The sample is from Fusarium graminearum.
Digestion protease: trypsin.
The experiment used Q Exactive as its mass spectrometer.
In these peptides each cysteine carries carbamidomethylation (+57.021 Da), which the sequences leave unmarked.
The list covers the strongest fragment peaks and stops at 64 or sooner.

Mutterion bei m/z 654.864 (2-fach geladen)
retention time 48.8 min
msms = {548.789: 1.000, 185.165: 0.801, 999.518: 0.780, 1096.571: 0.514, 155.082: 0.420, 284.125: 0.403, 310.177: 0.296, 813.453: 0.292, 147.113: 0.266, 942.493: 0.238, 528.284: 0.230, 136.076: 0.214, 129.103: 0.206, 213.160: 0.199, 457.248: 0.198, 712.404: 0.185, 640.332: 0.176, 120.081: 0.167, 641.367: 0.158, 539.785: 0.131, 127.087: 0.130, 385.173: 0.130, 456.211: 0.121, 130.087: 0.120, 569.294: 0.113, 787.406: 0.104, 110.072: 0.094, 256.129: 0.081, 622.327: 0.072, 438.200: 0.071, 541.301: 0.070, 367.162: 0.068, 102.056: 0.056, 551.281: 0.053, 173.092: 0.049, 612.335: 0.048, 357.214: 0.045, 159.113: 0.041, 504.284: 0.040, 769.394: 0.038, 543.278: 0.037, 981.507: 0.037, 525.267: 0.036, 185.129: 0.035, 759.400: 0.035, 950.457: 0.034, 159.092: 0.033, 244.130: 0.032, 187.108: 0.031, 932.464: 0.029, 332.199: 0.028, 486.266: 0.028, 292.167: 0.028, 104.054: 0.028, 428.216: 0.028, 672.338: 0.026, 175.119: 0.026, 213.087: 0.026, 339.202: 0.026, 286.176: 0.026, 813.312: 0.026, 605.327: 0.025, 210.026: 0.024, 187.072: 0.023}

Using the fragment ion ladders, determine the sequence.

Precursor record: m/z 654.864 | charge 2+ | neutral mass 1307.713 Da.

y series from the C-terminal end, starting value H2O + H+ (19.018):
y1 147.113: +128.095 = K
y2 310.177: +163.064 = Y
y3 457.248: +147.071 = F
y4 528.284: +71.036 = A
y5 641.367: +113.083 = L/I
y6 712.404: +71.037 = A
y7 813.453: +101.049 = T
y8 942.493: +129.040 = E
y9 999.518: +57.025 = G
y10 1096.571: +97.053 = P
Last y -> MH+ (whole peptide): 212.15 = a gap that may be L/I + V (this step gives no order)

Partial sequence: (212.15 Da)PGETALAFYK. L stands for leucine or isoleucine, which have the same mass.

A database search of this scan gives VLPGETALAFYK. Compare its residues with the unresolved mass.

VL accounts for the 212.15 gap (calc. 212.152).
Calculated mass 1307.713 Da; observed 1307.713 Da.

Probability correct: 0.99
Marked peaks: 147.113 y1 +K | 310.177 y2 +Y | 457.248 y3 +F | 528.284 y4 +A | 641.367 y5 +L | 712.404 y6 +A | 813.453 y7 +T | 942.493 y8 +E | 999.518 y9 +G | 1096.571 y10 +P | 548.789 y10²⁺ | 605.327 y11²⁺ +L | 213.160 b2 +VL | 129.103 y1-H2O | 130.087 y1-NH3 | 292.167 y2-H2O | 981.507 y9-H2O | 539.785 y10-H2O²⁺ | 185.165 a2 | 127.087 int PG-CO | 155.082 int PG | 173.092 int TA | 185.129 int AL | 187.072 int GE | 284.125 int PGE | 286.176 int TAL | 332.199 int LAF | 357.214 int TALA | 385.173 int PGET | 456.211 int PGETA | 569.294 int PGETAL | 102.056 imm. E | 120.081 imm. F | 136.076 imm. Y